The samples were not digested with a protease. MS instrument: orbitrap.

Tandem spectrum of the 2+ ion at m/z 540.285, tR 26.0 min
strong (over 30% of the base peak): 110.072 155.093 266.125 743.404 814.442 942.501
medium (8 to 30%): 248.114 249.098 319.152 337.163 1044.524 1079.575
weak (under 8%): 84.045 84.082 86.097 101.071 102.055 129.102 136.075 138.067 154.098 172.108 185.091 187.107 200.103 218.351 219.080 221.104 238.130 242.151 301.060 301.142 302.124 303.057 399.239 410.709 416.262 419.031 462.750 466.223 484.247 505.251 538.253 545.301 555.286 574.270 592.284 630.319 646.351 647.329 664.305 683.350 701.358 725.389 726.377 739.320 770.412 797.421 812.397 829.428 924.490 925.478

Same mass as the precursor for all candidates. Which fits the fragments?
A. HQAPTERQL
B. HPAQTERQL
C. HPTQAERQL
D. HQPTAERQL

The peptide is HQAPTERQL (A). Matching the b and y ions to the spectrum gives 10 for A, 6 for B, 5 for C and 7 for D.

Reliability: 99%
Assigned peaks: 84.045 = E-H2O immonium; 86.097 = L/I immonium; 101.071 = Q immonium; 102.055 = E immonium; 110.072 = H immonium; 172.108 = int(QA-CO); 200.103 = int(QA); 238.130 = a2; 242.151 = y2-H2O; 248.114 = b2-H2O; 249.098 = b2-NH3; 266.125 = b2; 319.152 = b3-H2O; 337.163 = b3; 399.239 = y3-NH3; 410.709 = b7++; 416.262 = y3; 462.750 = y8-H2O++; 466.223 = b8-NH3++; 545.301 = y4; 646.351 = y5; 664.305 = b6; 725.389 = y6-H2O; 726.377 = y6-NH3; 743.404 = y6; 797.421 = y7-NH3; 814.442 = y7; 924.490 = y8-H2O; 925.478 = y8-NH3; 942.501 = y8